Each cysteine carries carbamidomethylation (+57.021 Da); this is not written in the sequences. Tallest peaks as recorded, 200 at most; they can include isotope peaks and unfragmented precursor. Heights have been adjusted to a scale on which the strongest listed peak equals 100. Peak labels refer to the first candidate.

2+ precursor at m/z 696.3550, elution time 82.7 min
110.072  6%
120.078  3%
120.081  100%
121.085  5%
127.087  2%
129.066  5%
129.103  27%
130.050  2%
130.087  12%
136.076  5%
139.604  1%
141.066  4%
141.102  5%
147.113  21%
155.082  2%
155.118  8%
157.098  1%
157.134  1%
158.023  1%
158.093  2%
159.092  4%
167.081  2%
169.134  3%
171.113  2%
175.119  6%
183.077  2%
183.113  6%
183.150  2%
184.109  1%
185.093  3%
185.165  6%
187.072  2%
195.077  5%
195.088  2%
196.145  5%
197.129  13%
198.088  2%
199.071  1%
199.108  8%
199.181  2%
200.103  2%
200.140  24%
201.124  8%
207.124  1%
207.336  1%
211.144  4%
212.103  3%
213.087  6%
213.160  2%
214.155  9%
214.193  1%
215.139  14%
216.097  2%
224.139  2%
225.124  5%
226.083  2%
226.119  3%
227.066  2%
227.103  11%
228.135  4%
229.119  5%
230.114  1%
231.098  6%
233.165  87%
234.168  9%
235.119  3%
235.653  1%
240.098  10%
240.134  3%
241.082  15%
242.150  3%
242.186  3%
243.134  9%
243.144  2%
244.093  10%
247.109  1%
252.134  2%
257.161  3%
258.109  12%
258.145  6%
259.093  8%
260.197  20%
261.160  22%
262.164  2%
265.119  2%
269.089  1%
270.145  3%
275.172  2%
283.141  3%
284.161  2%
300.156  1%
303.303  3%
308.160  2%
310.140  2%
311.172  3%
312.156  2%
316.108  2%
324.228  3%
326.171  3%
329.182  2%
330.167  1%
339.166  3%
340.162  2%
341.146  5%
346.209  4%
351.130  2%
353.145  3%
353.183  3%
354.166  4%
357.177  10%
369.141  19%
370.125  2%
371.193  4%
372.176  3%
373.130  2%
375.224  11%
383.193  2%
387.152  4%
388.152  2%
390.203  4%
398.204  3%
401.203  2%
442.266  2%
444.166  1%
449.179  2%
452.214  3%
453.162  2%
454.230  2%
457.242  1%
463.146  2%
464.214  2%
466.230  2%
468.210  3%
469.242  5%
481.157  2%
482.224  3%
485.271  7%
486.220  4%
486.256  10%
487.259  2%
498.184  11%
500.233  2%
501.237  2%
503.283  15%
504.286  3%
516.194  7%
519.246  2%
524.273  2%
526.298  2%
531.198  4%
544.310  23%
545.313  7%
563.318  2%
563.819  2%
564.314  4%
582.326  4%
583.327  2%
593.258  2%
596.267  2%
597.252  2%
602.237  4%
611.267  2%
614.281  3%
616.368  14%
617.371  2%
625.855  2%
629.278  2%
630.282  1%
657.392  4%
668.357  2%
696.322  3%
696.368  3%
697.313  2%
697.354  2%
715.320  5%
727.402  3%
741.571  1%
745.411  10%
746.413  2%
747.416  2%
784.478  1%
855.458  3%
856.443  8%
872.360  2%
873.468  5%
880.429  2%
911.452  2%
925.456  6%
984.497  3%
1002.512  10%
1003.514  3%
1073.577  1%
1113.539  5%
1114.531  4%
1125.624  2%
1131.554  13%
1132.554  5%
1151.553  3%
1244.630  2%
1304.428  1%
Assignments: 147.113 y1 +K, 260.197 y2 +L, 375.224 y3 +D, 503.283 y4 +Q, 616.368 y5 +I, 745.411 y6 +E, 873.468 y7 +Q, 1002.512 y8 +E, 1131.554 y9 +E, 1244.630 y10 +L, 261.160 b2 +FL, 390.203 b3 +E, 519.246 b4 +E, 129.103 y1-H2O, 130.087 y1-NH3, 242.186 y2-H2O, 485.271 y4-H2O, 486.256 y4-NH3, 727.402 y6-H2O, 855.458 y7-H2O, 856.443 y7-NH3, 984.497 y8-H2O, 1113.539 y9-H2O, 233.165 a2, 201.124 int DL-CO, 214.155 int IQ-CO, 215.139 int LE-CO, 216.097 int QD-CO, 225.124 int LE-H2O, 229.119 int DL, 230.114 int EQ-CO, 231.098 int EE-CO, 240.098 int EQ-H2O, 241.082 int EE-H2O, 242.150 int IQ, 243.134 int LE, 244.093 int QD, 258.109 int EQ, 259.093 int EE, 353.183 int QEI-H2O, 354.166 int LEE-H2O, 357.177 int IQD, 369.141 int EEQ-H2O, 371.193 int QEI, 372.176 int LEE, 387.152 int EEQ, 486.220 int EIQD, 500.233 int LEEQ, 516.194 int EEQE, 120.081 Imm-F, 121.085 Imm-F M+1, 234.168 a2 M+1, 262.164 b2 M+1, 388.152 int EEQ M+1, 487.259 y4-NH3 M+1, 504.286 y4 M+1, 617.371 y5 M+1, 746.413 y6 M+1, 747.416 y6 M+2, 1003.514 y8 M+1, 1132.554 y9 M+1
Peptide: FLEEQEIQDLK
Certainty: 90%
Other candidates: -
Modified residues: none
Calculated mass: 1390.6980 Da
Mass error: -1.8 ppm
Share of listed intensity explained: 59%
Order taken from the database: none

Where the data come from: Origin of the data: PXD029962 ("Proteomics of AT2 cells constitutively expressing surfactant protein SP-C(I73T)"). Taxonomy: Mus musculus. Recorded for this sample: strain: C57BL/6J; material: isolated lung alveolar type 2 cells; genotype: Sftpc I73T knock-in (I73T/CreERT). Cleavage enzyme: trypsin. The fragmentation method was HCD, and the measurements were made on Q Exactive HF.